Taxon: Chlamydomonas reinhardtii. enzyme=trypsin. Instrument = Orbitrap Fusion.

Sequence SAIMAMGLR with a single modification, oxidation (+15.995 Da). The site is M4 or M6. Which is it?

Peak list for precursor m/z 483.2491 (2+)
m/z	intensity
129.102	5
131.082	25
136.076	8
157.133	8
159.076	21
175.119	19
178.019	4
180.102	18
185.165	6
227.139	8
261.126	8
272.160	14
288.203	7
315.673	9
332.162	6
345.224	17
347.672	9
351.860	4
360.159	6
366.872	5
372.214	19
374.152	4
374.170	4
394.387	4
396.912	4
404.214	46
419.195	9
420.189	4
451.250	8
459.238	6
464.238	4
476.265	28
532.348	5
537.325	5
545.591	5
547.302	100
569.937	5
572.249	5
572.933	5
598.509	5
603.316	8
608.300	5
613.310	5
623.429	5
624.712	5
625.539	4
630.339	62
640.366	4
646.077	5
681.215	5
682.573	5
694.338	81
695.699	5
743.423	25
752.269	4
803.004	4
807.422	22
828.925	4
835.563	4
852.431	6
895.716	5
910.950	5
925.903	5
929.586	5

Fits M4, not M6: b4 at 419.195, y4 at 476.265 and y5 at 547.302. The modified site is M4, giving SAIM(ox)AMGLR.

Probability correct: 0.99
Fragment annotation:
m/z 547.30: y5
m/z 694.34: y6
m/z 630.34: y6-CH4SO
m/z 404.21: y7++
m/z 476.27: y4
m/z 131.08: a2
m/z 743.42: y7-CH4SO
m/z 807.42: y7
m/z 159.08: b2
m/z 175.12: y1
m/z 372.21: y7-CH4SO++
m/z 345.22: y3
m/z 272.16: b3
m/z 315.67: y6-CH4SO++
m/z 419.20: b4
m/z 347.67: y6++
m/z 451.25: p-CH4SO++
m/z 261.13: int IM(ox)
m/z 288.20: y2
m/z 332.16: int AIM(ox)
m/z 459.24: y4-NH3